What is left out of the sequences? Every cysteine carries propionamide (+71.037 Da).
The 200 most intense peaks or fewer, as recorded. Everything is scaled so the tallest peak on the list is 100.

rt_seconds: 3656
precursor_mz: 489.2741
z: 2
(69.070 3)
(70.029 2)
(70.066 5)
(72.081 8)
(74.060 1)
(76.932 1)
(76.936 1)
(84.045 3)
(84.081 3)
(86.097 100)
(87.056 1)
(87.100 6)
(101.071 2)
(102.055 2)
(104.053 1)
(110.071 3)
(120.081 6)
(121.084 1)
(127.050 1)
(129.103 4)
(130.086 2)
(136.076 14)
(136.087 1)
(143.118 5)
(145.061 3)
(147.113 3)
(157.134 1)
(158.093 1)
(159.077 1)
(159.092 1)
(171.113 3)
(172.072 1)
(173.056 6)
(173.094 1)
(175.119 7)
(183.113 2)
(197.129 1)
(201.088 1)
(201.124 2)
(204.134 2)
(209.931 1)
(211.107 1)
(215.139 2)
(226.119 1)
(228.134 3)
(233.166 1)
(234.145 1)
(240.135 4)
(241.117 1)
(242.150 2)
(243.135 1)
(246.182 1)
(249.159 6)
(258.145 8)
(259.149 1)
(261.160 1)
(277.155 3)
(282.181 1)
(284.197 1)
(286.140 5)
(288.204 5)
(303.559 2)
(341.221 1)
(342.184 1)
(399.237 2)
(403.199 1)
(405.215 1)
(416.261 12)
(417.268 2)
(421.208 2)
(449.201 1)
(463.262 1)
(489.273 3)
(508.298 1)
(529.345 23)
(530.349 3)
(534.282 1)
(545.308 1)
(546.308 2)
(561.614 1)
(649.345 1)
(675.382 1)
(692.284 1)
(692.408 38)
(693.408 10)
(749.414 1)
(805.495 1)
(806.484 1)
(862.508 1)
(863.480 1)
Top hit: N[+0.9840]GIYLQLR
Posterior probability: 0.99
Formula: C44H72N12O13; Theoretical neutral mass: 976.5342 Da; Error: -0.5 ppm; Share of listed intensity explained: 75%; Cleavages seen: 7 of 7; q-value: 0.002; Source protein: Cytochrome P450 family 4 subfamily A member 59 (CYP4A11, A0ABI0NZF4)
Fragment annotation:
175.119: y1
288.204: y2
416.261: y3
529.345: y4
692.408: y5
805.495: y6
862.508: y7
173.056: b2
286.140: b3
449.201: b4
158.093: y1-NH3
399.237: y3-NH3
675.382: y5-NH3
145.061: a2
258.145: a3
421.208: a4
489.273: precursor^2
143.118: int. GI-CO
171.113: int. GI
242.150: int. LQ
249.159: int. IY-CO
277.155: int. IY
405.215: int. YLQ
84.045: imm. Q-NH3
86.097: imm. L/I
101.071: imm. Q
136.076: imm. Y
87.100: imm. L/I iso1
259.149: a3 iso1
417.268: y3 iso1
530.349: y4 iso1
693.408: y5 iso1

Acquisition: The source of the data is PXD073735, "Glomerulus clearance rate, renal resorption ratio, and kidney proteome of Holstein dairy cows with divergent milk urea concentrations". Sample source (organism): Bos taurus. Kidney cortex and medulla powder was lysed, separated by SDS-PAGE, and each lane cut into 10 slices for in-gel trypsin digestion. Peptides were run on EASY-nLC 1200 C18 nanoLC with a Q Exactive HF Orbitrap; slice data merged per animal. enzyme=trypsin. The spectra were recorded on Q Exactive HF.